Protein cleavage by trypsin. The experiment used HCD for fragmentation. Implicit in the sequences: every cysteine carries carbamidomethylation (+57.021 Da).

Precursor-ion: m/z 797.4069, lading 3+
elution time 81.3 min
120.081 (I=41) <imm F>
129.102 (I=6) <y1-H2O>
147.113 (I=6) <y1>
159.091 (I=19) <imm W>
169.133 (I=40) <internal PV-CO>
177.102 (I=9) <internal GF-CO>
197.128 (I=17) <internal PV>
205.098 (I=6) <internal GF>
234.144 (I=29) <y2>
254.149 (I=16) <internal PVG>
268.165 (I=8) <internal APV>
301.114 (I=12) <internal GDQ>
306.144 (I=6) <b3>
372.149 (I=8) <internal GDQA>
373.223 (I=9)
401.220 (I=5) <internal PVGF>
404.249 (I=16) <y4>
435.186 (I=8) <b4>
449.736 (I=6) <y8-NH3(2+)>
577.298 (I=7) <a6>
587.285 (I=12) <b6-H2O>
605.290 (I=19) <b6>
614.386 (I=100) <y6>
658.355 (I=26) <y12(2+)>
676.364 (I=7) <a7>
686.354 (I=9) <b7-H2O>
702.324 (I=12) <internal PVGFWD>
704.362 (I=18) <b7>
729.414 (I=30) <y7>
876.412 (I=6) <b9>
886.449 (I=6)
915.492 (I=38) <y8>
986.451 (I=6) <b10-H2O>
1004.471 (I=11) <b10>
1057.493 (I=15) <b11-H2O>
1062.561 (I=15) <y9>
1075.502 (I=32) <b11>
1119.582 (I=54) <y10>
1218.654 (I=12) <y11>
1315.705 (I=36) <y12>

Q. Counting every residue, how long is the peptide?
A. Its length is 23 residues.

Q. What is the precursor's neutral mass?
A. 2389.199 Da, i.e. (m/z − 1.00728) × 3.

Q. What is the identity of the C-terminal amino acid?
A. Lysine (K)

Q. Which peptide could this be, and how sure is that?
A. TGFEGLVGDQAPVGFWDPLGLSK
ID confidence: firm